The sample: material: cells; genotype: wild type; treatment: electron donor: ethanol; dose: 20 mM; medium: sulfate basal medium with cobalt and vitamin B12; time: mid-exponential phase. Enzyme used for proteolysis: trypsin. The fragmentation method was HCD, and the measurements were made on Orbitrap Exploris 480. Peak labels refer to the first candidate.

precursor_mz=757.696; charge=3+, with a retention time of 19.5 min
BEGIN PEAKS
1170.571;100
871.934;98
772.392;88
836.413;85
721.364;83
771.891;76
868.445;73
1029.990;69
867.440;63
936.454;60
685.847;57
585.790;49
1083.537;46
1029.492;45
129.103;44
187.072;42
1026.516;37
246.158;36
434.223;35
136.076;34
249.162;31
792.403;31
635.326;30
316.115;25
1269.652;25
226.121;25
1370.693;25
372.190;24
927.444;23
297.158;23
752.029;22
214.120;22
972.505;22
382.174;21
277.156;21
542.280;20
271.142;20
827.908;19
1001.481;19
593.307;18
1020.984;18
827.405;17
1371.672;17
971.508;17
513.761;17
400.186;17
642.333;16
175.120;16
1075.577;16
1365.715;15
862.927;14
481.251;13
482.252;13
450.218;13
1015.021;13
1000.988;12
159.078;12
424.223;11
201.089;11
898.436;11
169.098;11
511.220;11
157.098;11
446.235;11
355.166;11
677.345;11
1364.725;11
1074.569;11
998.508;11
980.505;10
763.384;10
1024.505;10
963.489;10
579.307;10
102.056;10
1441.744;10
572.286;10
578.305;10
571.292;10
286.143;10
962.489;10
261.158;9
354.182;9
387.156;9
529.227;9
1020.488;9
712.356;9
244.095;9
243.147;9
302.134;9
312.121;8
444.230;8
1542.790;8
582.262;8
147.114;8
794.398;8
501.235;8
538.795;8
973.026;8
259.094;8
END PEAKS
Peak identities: y11 at 1170.571, y17++ at 871.934, y15++ M+1 at 772.392, y16++ at 836.413, y6 at 721.364, y15++ at 771.891, y20++ M+1 at 1029.990, y18++ at 936.454, y13++ at 685.847, y11++ at 585.790, y10 at 1083.537, y20++ at 1029.492, int(GV-CO) at 129.103, int(GE) at 187.072, y9 at 1026.516, y2 at 246.158, y7 at 792.403, y12++ at 635.326, int(GEE) at 316.115, y12 at 1269.652, y13 at 1370.693, a5 at 372.190, y18-H2O++ at 927.444, y5++ at 297.158, parent-NH3+++ at 752.029, b3 at 214.120, b5-H2O at 382.174, y10++ at 542.280, b4 at 271.142, y16-NH3++ at 827.908, y19++ M+1 at 1001.481, y5 at 593.307, y20-NH3++ at 1020.984, y16-H2O++ at 827.405, y9++ at 513.761, b5 at 400.186, y1 at 175.120, y17-H2O++ at 862.927, y19++ at 1000.988, int(GE-CO) at 159.078, int(EA) at 201.089, b6-H2O at 511.220, int(GV) at 157.098, y4 at 446.235, y13-NH3++ at 677.345, y15-NH3++ at 763.384, imm E at 102.056, y14 at 1441.744, int(VGE) at 286.143, int(GEEA) at 387.156, b6 at 529.227, y20-H2O++ at 1020.488, y14-H2O++ at 712.356, a4 at 243.147, int(AET) at 302.134, y15 at 1542.790, b7-H2O at 582.262, a6 at 501.235, int(EE) at 259.094
Peptide: GGVGEEAETATVSGPHAQFAEAR (secure, 99%)
Calculated monoisotopic mass: 2270.0564 Da | Bond coverage: 18 of 22 | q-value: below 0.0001 | From protein: Uncharacterized protein (C3Y92_15505, A0A4P6HMU5)
Likely interfering peptide: IYYKNESVSPAGSHKPNTAIPQAFYNK [z=4] - y1 at 147.114, y2 at 261.158, b2 at 277.156, y3 at 424.223, y4 at 571.292, y5 at 642.333, y7 at 867.440, b7 at 898.436